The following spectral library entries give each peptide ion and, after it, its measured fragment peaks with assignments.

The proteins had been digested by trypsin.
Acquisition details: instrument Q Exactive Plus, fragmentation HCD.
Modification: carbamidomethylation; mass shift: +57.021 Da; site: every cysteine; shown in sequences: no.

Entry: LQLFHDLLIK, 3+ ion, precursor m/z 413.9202
86.096  100 "immonium L/I" | 97.666  2 | 101.071  2 "immonium Q" | 110.071  11 "immonium H" | 120.080  15 "immonium F" |
129.065  2 | 129.102  16 "y(1)-H2O" | 130.086  16 "y(1)-NH3" | 131.117  13 | 143.117  2 |
147.112  21 "y(1)" | 157.133  2 | 173.128  2 | 187.143  2 "y(3)++" | 196.143  3 |
197.127  5 | 199.179  2 "int LL-CO" | 201.122  2 "int DL-CO" | 208.095  2 | 214.153  5 "a(2)" |
224.138  2 "b(2)-H2O" | 225.122  4 "b(2)-NH3" | 227.174  2 "int LL" | 229.117  2 "int DL" | 233.164  5 |
242.148  8 "b(2)" | 253.091  4 "int HD" | 260.195  8 "y(2)" | 285.133  3 "int FH" | 342.201  4 "int DLL" |
344.975  2 | 366.176  4 "int HDL" | 368.692  1 "b(6)-H2O++" | 369.727  10 "y(6)++" | 373.278  2 "y(3)" |
400.159  3 "int FHD" | 443.261  4 "y(7)++" | 479.259  6 "int HDLL" | 481.257  1 | 486.364  3 "y(4)" |
509.251  2 | 513.241  4 "int LFHD" | 555.320  5 "y(9)-NH3++" | 582.333  2 | 592.341  3 |
601.389  5 "y(5)" | 623.288  2 | 624.274  9 | 626.326  6 | 709.362  2 |
715.446  2 | 736.364  2 | 737.357  10 "b(6)-NH3" | 738.351  3 | 738.447  5 "y(6)" |
739.422  4 | 740.414  2 | 754.382  2 "b(6)" | 822.451  2 | 849.451  2 "b(7)-H2O" |
850.442  5 "b(7)-NH3" | 851.457  2 | 867.464  2 "b(7)" | 885.507  3 "y(7)"
How sure: highly likely

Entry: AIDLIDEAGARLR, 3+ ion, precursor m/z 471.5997
101.071  5 | 102.055  8 "immonium E" | 104.052  8 | 110.071  23 | 112.087  4 "immonium R-NH3" |
115.086  5 | 120.080  36 | 127.086  5 | 129.101  39 | 130.064  5 |
130.085  14 | 136.075  32 | 143.117  10 | 147.112  20 | 155.081  6 |
157.132  100 "a(2)" | 159.090  9 | 171.111  6 | 172.115  8 | 173.128  6 |
175.118  19 "y(1)" | 185.127  27 "b(2)" | 185.163  6 | 187.107  4 | 187.143  4 |
197.127  5 | 199.179  10 "int LI-CO" | 201.122  28 "int ID-CO" | 204.132  5 | 215.137  4 |
217.135  17 | 227.174  4 "int LI" | 228.133  4 | 229.117  21 "int ID" | 245.129  4 |
260.196  5 | 268.164  4 | 288.200  4 "y(2)" | 293.166  4 | 300.153  14 "b(3)" |
322.201  15 "y(6)++" | 342.199  4 "int IDL" | 377.715  4 "y(7)-H2O++" | 386.722  35 "y(7)++" | 444.235  17 "y(8)++" |
500.776  27 "y(9)++" | 514.278  4 | 555.334  8 "y(5)-NH3" | 557.318  41 "y(10)++" | 585.319  4 |
605.829  4 "y(11)-H2O++" | 606.320  5 "y(11)-NH3++" | 614.831  84 "y(11)++" | 616.368  5 | 626.371  6 "y(6)-NH3" |
643.404  4 | 684.379  5 | 710.900  5 | 755.409  5 "y(7)-NH3" | 772.437  4 "y(7)" |
827.437  4 | 870.435  16 "y(8)-NH3" | 887.462  7 "y(8)" | 983.524  5 "y(9)-NH3"
How sure: almost certain

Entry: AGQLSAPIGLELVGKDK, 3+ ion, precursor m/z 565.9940
120.080  78 | 129.065  29 "b(2)" | 129.102  100 "y(1)-H2O" | 130.086  27 "y(1)-NH3" | 131.081  11 |
136.075  53 | 141.101  8 | 143.117  17 | 146.092  10 | 147.112  44 "y(1)" |
155.080  11 | 157.133  18 | 159.075  15 | 159.090  12 | 169.096  8 |
169.133  11 | 171.112  15 | 171.148  17 | 173.127  22 | 175.118  16 |
183.112  14 | 183.148  35 | 185.128  10 | 185.164  20 | 186.086  20 |
186.123  12 | 187.107  9 "y(3)-NH3++" | 187.143  13 | 197.127  18 | 199.143  11 |
199.180  19 | 201.122  25 | 204.133  9 | 211.143  18 | 212.102  10 |
213.158  8 | 215.138  14 | 216.096  8 | 226.117  10 | 227.173  8 |
240.133  11 | 243.132  10 | 254.148  11 | 257.123  35 "b(3)" | 262.138  28 "y(2)" |
268.164  9 "int PIG" | 325.185  9 | 341.217  13 | 447.255  22 "y(4)" | 546.325  14 "y(5)" |
584.848  53 "y(11)++" | 595.812  8 | 620.367  14 "y(12)++" | 635.832  11 | 659.414  12 |
685.367  11 | 716.882  9 | 770.430  9 "y(7)-H2O" | 788.450  16 "y(7)" | 890.461  8 |
904.451  8 | 958.554  39 "y(9)" | 1071.637  9 "y(10)" | 1168.686  12 "y(11)"
How sure: almost certain

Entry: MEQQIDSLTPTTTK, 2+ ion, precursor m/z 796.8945
110.070  8 | 120.080  10 | 122.080  7 | 129.065  6 | 129.101  42 "y(1)-H2O" |
130.085  10 "y(1)-NH3" | 136.075  25 | 143.116  8 | 146.091  10 | 147.112  18 "y(1)" |
159.090  12 | 171.111  6 | 175.118  5 | 188.072  8 | 200.138  6 |
201.121  7 "int SL" | 212.100  6 | 218.148  6 | 228.132  5 | 233.093  23 "a(2)" |
239.111  7 | 240.096  32 "int EQ-H2O" | 244.164  8 | 248.158  10 "y(2)" | 257.122  25 "int QQ" |
258.106  9 "int EQ" | 261.088  23 "b(2)" | 282.143  6 | 284.169  7 | 305.126  14 |
322.152  13 | 325.184  6 | 349.205  14 "y(3)" | 353.179  7 | 368.154  9 "int EQQ-H2O" |
383.190  8 | 386.163  5 "int EQQ" | 389.146  26 "b(3)" | 406.171  17 | 467.222  6 |
517.203  19 "b(4)" | 529.294  10 "y(5)-H2O" | 547.305  100 "y(5)" | 648.350  29 "y(6)" | 657.842  15 "y(12)-H2O++" |
761.438  9 "y(7)" | 765.394  6 | 768.464  6 | 769.469  6 | 778.364  5 |
788.396  5 | 848.467  30 "y(8)" | 891.407  13 | 909.460  6 | 940.421  6 |
945.481  9 "y(9)-H2O" | 963.490  71 "y(9)" | 1055.455  10 | 1076.581  35 "y(10)" | 1142.480  6 |
1187.610  12 "y(11)-NH3" | 1204.632  9 "y(11)" | 1243.524  9 | 1315.660  6 "y(12)-NH3"
How sure: almost certain